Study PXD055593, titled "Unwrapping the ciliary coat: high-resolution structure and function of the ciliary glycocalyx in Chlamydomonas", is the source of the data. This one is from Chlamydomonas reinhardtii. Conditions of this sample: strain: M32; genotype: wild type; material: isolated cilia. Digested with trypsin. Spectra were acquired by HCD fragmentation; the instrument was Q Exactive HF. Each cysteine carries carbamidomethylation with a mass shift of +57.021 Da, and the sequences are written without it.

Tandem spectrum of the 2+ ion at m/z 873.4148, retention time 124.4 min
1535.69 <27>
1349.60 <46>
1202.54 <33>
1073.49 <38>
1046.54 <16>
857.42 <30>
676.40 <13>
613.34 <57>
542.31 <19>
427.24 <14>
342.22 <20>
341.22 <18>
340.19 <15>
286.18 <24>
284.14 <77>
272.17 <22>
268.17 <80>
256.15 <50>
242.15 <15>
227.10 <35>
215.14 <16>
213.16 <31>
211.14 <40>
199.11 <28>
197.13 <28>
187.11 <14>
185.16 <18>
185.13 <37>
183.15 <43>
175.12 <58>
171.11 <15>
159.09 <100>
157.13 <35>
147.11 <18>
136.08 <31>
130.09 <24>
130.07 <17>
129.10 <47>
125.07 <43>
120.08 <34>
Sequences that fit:
1. LPWFETDEDAGAARPA	high
Modifications: none
Chemical formula: C78H112N20O26
Error: +5.4 ppm
Share of listed intensity explained: 36%
Bonds covered: 8 of 15
Source protein: Protein kinase domain-containing protein (CHLRE_03g206650v5, A8IX78)
Species: Chlamydomonas reinhardtii
Precursor neutral mass: 1744.815 Da
Order not shown by the fragments: L1-P2, T6-D7, E8-D9, G11-R14, P15-A16
Annotation:
- y2, 187.11
- y6, 542.31
- y7, 613.34
- y9, 857.42
- y11, 1073.49
- y12, 1202.54
- y13, 1349.60
- y14, 1535.69
- b2, 211.14
- a2, 183.15
- immonium F, 120.08
- immonium W, 159.09